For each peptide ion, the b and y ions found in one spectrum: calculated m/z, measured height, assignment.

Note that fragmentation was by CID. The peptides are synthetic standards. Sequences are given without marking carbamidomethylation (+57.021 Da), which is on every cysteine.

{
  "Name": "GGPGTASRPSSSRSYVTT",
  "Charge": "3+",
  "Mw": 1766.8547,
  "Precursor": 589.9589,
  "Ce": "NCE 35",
  "moz": [221.113, 269.124, 342.675, 370.172, 441.209, 494.241, 528.241, 542.767, 620.818, 664.334, 684.342, 699.852, 724.847, 726.378, 750.376, 774.382, 778.887, 824.906, 827.413, 1084.527],
  "abundance": [6, 4, 2, 6, 6, 4, 4, 6, 8, 47, 2, 69, 12, 2, 35, 84, 10, 100, 4, 2],
  "annotation": ["y2", "b4", "b8²⁺", "b5", "b6", "y9²⁺", "b7", "y10²⁺", "y11²⁺", "y12²⁺", "b8", "y13²⁺", "b15²⁺", "y6", "y14²⁺", "b16²⁺", "y15²⁺", "b17²⁺", "y16²⁺", "y10"]
}

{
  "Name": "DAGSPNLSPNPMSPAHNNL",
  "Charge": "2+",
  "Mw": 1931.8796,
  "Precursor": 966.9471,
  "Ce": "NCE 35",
  "moz": [331.125, 497.247, 542.221, 568.284, 596.282, 655.305, 665.337, 742.337, 752.369, 753.362, 787.357, 801.888, 839.389, 844.378, 845.404, 873.915, 883.409, 901.400, 909.434, 953.432, 980.462, 1094.505, 1181.526, 1191.557, 1268.558, 1278.590, 1391.674, 1436.647, 1505.717, 1573.706, 1602.769],
  "abundance": [2, 4, 2, 1, 2, 13, 24, 14, 26, 6, 2, 100, 1, 6, 13, 22, 4, 18, 12, 8, 23, 3, 12, 65, 10, 46, 6, 2, 2, 2, 6],
  "annotation": ["b4", "y4", "b6", "y5", "y11²⁺", "b7", "y6", "b8", "y7", "y14²⁺", "b16²⁺", "y15²⁺", "b9", "b17²⁺", "y16²⁺", "y17²⁺", "y8", "b18²⁺", "y18²⁺", "b10", "y9", "y10", "b12", "y11", "b13", "y12", "y13", "b15", "y14", "b16", "y15"]
}

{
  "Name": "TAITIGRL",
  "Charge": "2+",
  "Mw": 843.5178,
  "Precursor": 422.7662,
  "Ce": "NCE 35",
  "moz": [132.102, 173.092, 286.176, 288.203, 336.724, 345.224, 357.219, 387.224, 458.309, 500.308, 557.329, 559.356, 672.440, 713.430, 743.477],
  "abundance": [4, 36, 32, 3, 41, 51, 29, 18, 31, 16, 2, 100, 71, 9, 1],
  "annotation": ["y1", "b2", "b3", "y2", "y6²⁺", "y3", "b7²⁺", "b4", "y4", "b5", "b6", "y5", "y6", "b7", "y7"]
}

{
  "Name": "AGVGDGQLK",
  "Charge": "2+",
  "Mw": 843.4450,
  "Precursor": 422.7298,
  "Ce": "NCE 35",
  "moz": [129.066, 147.113, 228.134, 260.197, 285.156, 358.701, 387.211, 388.255, 400.183, 445.277, 560.304, 585.263, 617.325, 698.347, 716.394, 773.415],
  "abundance": [3, 5, 15, 7, 5, 64, 11, 2, 12, 15, 18, 4, 100, 8, 10, 5],
  "annotation": ["b2", "y1", "b3", "y2", "b4", "y7²⁺", "y8²⁺", "y3", "b5", "y4", "y5", "b7", "y6", "b8", "y7", "y8"]
}

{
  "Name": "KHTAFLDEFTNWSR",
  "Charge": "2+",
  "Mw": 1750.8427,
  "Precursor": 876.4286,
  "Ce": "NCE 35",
  "moz": [266.161, 367.209, 448.230, 562.273, 585.314, 652.817, 663.321, 698.398, 745.857, 789.373, 810.389, 812.381, 813.425, 939.432, 942.468, 1054.459, 1089.536, 1167.543, 1190.584, 1304.627, 1314.611, 1385.648, 1486.696, 1490.706, 1577.738, 1623.755],
  "abundance": [4, 2, 3, 4, 6, 1, 7, 8, 3, 2, 10, 100, 34, 22, 4, 18, 4, 16, 1, 2, 15, 17, 25, 1, 1, 2],
  "annotation": ["b2", "b3", "y3", "y4", "b5", "b11²⁺", "y5", "b6", "b12²⁺", "b13²⁺", "y6", "y13²⁺", "b7", "y7", "b8", "y8", "b9", "y9", "b10", "b11", "y10", "y11", "y12", "b12", "b13", "y13"]
}

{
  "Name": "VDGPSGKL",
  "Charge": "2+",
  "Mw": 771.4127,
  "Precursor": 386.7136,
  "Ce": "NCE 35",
  "moz": [132.102, 215.103, 272.124, 279.666, 317.218, 321.166, 369.177, 404.250, 501.303, 558.325, 641.325, 673.352],
  "abundance": [12, 48, 10, 7, 7, 10, 21, 2, 12, 100, 21, 24],
  "annotation": ["y1", "b2", "b3", "y6²⁺", "y3", "b7²⁺", "b4", "y4", "y5", "y6", "b7", "y7"]
}

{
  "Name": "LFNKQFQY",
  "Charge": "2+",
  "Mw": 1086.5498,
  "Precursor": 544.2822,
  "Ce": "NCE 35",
  "moz": [182.081, 261.160, 310.140, 316.182, 357.184, 375.203, 389.716, 414.206, 453.745, 457.208, 487.740, 503.298, 585.267, 631.356, 713.362, 778.425, 827.405, 906.483, 974.473],
  "abundance": [37, 17, 17, 3, 2, 6, 6, 3, 100, 9, 22, 11, 6, 11, 7, 24, 46, 71, 4],
  "annotation": ["y1", "b2", "y2", "b5²⁺", "y5²⁺", "b3", "b6²⁺", "y6²⁺", "b7²⁺", "y3", "y7²⁺", "b4", "y4", "b5", "y5", "b6", "y6", "b7", "y7"]
}

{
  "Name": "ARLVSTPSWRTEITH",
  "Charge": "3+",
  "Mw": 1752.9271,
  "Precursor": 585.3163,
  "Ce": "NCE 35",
  "moz": [228.146, 257.124, 370.208, 440.298, 471.743, 527.330, 563.786, 577.825, 600.299, 628.378, 657.826, 692.870, 707.360, 749.412, 756.400, 763.902, 799.936, 812.462],
  "abundance": [1, 4, 2, 1, 2, 2, 5, 3, 2, 6, 2, 40, 2, 36, 4, 10, 100, 2],
  "annotation": ["b2", "y2", "y3", "b4", "y7²⁺", "b5", "y9²⁺", "b10²⁺", "y5", "b6", "y11²⁺", "b12²⁺", "y12²⁺", "b13²⁺", "y6", "y13²⁺", "b14²⁺", "b8"]
}

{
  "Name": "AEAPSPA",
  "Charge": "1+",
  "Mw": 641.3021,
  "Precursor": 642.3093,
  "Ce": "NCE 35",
  "moz": [187.108, 272.124, 274.140, 371.193, 442.230, 456.209, 553.262, 571.272],
  "abundance": [18, 4, 3, 100, 41, 45, 5, 1],
  "annotation": ["y2", "b3", "y3", "y4", "y5", "b5", "b6", "y6"]
}

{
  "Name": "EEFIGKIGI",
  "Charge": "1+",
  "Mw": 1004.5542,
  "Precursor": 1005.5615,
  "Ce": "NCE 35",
  "moz": [406.161, 430.302, 487.324, 519.245, 576.266, 600.408, 704.361, 747.476, 817.445, 874.467, 876.519],
  "abundance": [9, 3, 11, 8, 7, 5, 16, 11, 100, 16, 4],
  "annotation": ["b3", "y4", "y5", "b4", "b5", "y6", "b6", "y7", "b7", "b8", "y8"]
}